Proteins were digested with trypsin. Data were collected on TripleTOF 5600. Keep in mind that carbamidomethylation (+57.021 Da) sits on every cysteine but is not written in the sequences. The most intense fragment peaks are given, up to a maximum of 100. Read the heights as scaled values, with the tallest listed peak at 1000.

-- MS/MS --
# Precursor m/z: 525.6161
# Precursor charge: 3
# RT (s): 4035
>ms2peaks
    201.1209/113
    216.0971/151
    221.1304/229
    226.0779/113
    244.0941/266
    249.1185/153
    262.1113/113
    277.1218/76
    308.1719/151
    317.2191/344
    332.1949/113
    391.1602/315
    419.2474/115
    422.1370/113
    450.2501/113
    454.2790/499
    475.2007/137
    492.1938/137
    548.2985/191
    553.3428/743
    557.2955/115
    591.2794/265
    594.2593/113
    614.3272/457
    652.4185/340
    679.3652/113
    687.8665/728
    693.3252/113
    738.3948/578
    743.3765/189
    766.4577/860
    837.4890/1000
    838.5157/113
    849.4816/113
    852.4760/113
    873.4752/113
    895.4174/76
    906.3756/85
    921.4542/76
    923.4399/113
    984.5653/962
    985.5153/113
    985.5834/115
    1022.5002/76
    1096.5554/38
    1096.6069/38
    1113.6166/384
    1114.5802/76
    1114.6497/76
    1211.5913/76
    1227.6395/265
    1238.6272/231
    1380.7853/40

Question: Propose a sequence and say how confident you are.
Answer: VTFNEFANVVHGLK
Confidence: confident

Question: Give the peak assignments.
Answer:
* 201.1209 = b2
* 216.0971 = internal NE-CO
* 244.0941 = internal NE
* 308.1719 = internal HGL
* 317.2191 = y3
* 391.1602 = internal FNE
* 419.2474 = y8²⁺
* 450.2501 = internal NVVH
* 454.2790 = y4
* 548.2985 = y10-H2O²⁺
* 553.3428 = y5
* 557.2955 = y10²⁺
* 591.2794 = b5
* 614.3272 = y11²⁺
* 652.4185 = y6
* 687.8665 = y12²⁺
* 738.3948 = y13²⁺
* 766.4577 = y7
* 837.4890 = y8
* 923.4399 = b8
* 984.5653 = y9
* 1022.5002 = b9
* 1113.6166 = y10
* 1227.6395 = y11

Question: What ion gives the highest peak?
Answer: At m/z 837.4890 the ion is y8, which denotes the last 8 residues (ANVVHGLK), charge 1+.

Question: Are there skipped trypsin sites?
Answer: It has none.

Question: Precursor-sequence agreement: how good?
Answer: The theoretical m/z is 525.6157, which gives an error of +0.8 ppm.